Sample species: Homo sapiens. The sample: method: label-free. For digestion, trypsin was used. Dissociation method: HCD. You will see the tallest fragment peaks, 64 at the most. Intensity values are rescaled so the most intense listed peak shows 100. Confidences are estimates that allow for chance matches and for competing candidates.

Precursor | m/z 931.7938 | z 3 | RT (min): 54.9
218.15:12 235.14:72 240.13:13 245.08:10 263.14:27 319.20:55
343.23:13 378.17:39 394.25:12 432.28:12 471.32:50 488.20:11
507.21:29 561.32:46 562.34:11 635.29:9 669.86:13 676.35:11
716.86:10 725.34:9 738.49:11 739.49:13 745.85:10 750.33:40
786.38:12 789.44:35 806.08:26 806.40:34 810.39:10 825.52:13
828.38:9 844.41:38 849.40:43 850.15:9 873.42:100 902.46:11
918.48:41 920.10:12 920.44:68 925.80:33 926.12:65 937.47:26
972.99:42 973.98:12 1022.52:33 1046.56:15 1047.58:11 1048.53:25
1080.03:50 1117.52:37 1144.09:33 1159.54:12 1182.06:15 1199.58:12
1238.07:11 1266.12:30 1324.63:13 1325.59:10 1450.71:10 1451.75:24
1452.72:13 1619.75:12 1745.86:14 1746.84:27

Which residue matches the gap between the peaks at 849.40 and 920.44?
The peaks are 71.04 apart, matching alanine (A) with residue mass 71.04.

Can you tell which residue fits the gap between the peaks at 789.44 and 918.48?
Measured gap 129.04 versus residue mass 129.04: a match to glutamate (E).

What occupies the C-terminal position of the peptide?
K (lysine).

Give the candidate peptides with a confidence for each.
YVDEKDVAKPSEEEQKELDEITAK
Assignment confidence: 0.99
Could also be: -

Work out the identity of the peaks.
218.15: y2 | 235.14: a2 | 245.08: int(DE) | 263.14: b2 | 319.20: y3 | 378.17: b3 | 432.28: y4 | 488.20: int(DEKD) | 507.21: b4 | 561.32: y5 | 676.35: y6 | 716.86: y12^2+ | 745.85: b13^2+ | 750.33: b6 | 789.44: y7 | 806.08: y21^3+ | 844.41: y22^3+ | 849.40: b7 | 873.42: y15^2+ | 918.48: y8 | 920.44: b8 | 925.80: p-H2O^3+ | 926.12: p-NH3^3+ | 937.47: y16^2+ | 972.99: y17^2+ | 1022.52: y18^2+ | 1048.53: b9 | 1080.03: y19^2+ | 1144.09: y20^2+ | 1266.12: y22^2+ | 1619.75: b14